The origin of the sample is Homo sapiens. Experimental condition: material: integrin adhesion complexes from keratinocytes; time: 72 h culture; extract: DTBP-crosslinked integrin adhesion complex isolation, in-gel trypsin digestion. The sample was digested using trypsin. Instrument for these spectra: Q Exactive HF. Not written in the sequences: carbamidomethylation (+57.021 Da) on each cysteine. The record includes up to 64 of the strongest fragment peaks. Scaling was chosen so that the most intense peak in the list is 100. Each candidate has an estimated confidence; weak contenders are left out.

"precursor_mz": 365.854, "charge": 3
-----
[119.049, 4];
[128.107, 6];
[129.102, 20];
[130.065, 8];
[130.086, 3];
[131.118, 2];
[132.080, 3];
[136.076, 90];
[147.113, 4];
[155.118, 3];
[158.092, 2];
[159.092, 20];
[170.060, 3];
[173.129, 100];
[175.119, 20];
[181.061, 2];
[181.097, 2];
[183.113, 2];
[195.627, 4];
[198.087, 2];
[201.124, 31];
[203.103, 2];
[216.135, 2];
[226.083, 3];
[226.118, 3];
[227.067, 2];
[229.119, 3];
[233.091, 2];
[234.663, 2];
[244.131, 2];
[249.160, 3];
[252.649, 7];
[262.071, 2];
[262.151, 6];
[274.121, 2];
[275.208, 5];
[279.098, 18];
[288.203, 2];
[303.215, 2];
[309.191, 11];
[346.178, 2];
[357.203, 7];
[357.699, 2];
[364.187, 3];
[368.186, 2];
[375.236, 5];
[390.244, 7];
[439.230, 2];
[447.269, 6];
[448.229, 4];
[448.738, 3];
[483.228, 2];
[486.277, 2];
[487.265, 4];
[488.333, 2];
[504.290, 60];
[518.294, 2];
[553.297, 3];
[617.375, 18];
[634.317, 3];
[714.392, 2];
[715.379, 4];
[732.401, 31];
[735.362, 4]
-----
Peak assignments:
175.12 y1 +R
262.15 y2 +S
634.32 y6
735.36 y7 +T
368.19 y7(2+)
181.10 b3(2+) +KMT
158.09 y1-NH3
Peptide candidates:
  KMTTDVASSR (confidence 0.90)
PTMs: none; Protein: Liprin-alpha-2 (PPFIA2, O75334); Species: Homo sapiens; Precursor neutral mass: 1094.540 Da; Order not shown by the fragments: K1-T3, D5-S8